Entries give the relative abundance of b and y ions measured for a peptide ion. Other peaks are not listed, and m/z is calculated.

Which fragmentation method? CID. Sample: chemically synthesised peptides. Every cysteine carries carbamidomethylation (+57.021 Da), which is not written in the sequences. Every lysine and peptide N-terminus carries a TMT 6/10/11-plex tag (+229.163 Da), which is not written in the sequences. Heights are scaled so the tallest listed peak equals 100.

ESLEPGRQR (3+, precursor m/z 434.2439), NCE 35
175.119	3	y1
230.143	2	y3^2
303.178	2	y2
307.180	100	y5^2
359.213	3	b1
446.245	5	b2
471.759	3	y8^2
499.777	7	b7^2
516.300	1	y4
559.329	11	b3
563.806	3	b8^2
613.353	3	y5
688.371	32	b4

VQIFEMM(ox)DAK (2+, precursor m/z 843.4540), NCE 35
329.239	14	b1
376.276	14	y1
447.313	100	y2
457.297	29	b2
570.381	29	b3
717.450	14	b4
1116.527	14	y7
1239.595	57	b8

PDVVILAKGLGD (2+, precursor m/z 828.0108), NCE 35
442.250	100	b2
541.318	41	b3
557.855	1	y9^2
607.390	1	y10^2
640.387	61	b4
647.929	93	b8^2
664.903	3	y11^2
676.439	47	b9^2
718.430	64	y5
732.981	85	b10^2
753.471	57	b5
761.492	77	b11^2
789.467	45	y6
866.555	29	b6
902.551	39	y7
937.592	23	b7
1015.635	43	y8
1114.703	33	y9
1213.772	68	y10
1328.799	5	y11

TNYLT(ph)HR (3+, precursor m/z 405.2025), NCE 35
156.593	16	y2^2
175.119	19	y1
247.100	5	y3^2
303.642	8	y4^2
312.178	18	y2
331.218	2	b1
385.173	23	y5^2
442.195	75	y6^2
445.261	64	b2
493.192	45	y3
520.244	22	b6^2
606.276	16	y4
608.324	100	b3
721.408	5	b4

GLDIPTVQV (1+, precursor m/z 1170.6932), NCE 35
400.276	5	b2
515.303	100	b3
543.314	7	y5
628.387	87	b4
656.398	3	y6
725.440	3	b5
826.487	18	b6
925.556	58	b7
1053.614	48	b8

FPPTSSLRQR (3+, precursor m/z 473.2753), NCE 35
175.119	11	y1
230.143	27	y3^2
286.685	2	y4^2
303.178	8	y2
330.201	4	y5^2
373.717	5	y6^2
377.239	63	b1
424.241	3	y7^2
459.279	20	y3
521.294	100	y9^2
558.324	30	b8^2
571.344	1	b3
572.363	7	y4
622.353	31	b9^2
659.395	2	y5
672.392	8	b4
746.427	1	y6
759.424	3	b5
846.456	4	b6
847.474	2	y7
944.527	2	y8
959.540	2	b7

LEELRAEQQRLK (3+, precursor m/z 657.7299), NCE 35
323.234	2	y3^2
343.254	10	b1
376.276	33	y1
387.263	5	y4^2
435.766	7	b5^2
451.293	40	y5^2
471.285	6	b6^2
472.297	32	b2
489.360	31	y2
515.814	3	y6^2
535.806	24	b7^2
551.333	18	y7^2
599.835	25	b8^2
601.339	88	b3
629.383	18	y8^2
645.461	11	y3
663.864	6	b9^2
685.925	100	y9^2
714.424	9	b4
741.915	31	b10^2
750.446	39	y10^2
773.519	3	y4
798.457	19	b11^2
814.968	10	y11^2
870.525	8	b5
901.578	18	y5
941.562	1	b6
1030.621	3	y6
1070.604	22	b7
1101.658	6	y7
1198.663	2	b8
1326.721	2	b9

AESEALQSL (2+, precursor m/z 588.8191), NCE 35
219.134	39	y2
301.207	4	b1
347.193	25	y3
430.250	18	b2
460.277	18	y4
517.282	11	b3
531.314	50	y5
646.325	11	b4
717.362	46	b5
747.388	7	y7
830.446	64	b6
958.504	100	b7

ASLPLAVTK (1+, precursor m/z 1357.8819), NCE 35
376.276	1	y1
388.239	5	b2
477.323	15	y2
501.323	26	b3
576.392	12	y3
598.376	5	b4
647.429	13	y4
711.460	30	b5
760.513	1	y5
782.497	55	b6
857.566	100	y6
881.566	58	b7
970.650	13	y7
982.613	27	b8
1057.682	35	y8

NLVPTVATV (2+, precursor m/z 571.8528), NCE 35
219.134	17	y2
290.171	12	y3
344.213	5	b1
389.239	2	y4
457.297	24	b2
490.287	24	y5
556.366	100	b3
587.340	71	y6
686.408	2	y7
754.466	7	b5
799.492	2	y8
853.534	38	b6
924.572	43	b7

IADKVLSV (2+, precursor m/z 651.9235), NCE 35
343.254	15	b1
414.291	5	b2
443.792	20	b4^2
445.281	2	y6^2
480.800	2	y7^2
493.326	36	b5^2
529.318	63	b3
549.868	100	b6^2
593.384	59	b7^2
774.529	46	y5
886.576	1	b4
889.556	7	y6
960.593	29	y7
985.645	2	b5

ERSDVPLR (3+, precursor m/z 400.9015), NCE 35
175.119	9	y1
193.132	2	y3^2
258.161	6	b2^2
288.203	2	y2
359.213	100	b1
385.256	21	y3
408.724	4	b5^2
421.746	4	y7^2
457.251	6	b6^2
484.324	23	y4
513.793	30	b7^2
515.314	2	b2

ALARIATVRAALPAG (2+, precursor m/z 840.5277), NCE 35
244.129	11	y3
301.207	19	b1
357.213	5	y4
414.291	24	b2
463.775	3	y10^2
485.328	19	b3
499.287	5	y6
513.337	8	b8^2
591.388	35	b9^2
598.367	8	y12^2
626.906	27	b10^2
633.886	14	y13^2
641.430	38	b4
655.389	22	y7
662.425	65	b11^2
690.428	19	y14^2
718.967	100	b12^2
754.514	54	b5
767.493	32	b13^2
803.012	54	b14^2
825.551	11	b6
855.505	16	y9
926.542	43	y10
1025.667	11	b8
1039.626	62	y11
1181.768	5	b9
1195.727	3	y12
1266.764	3	y13
1379.848	3	y14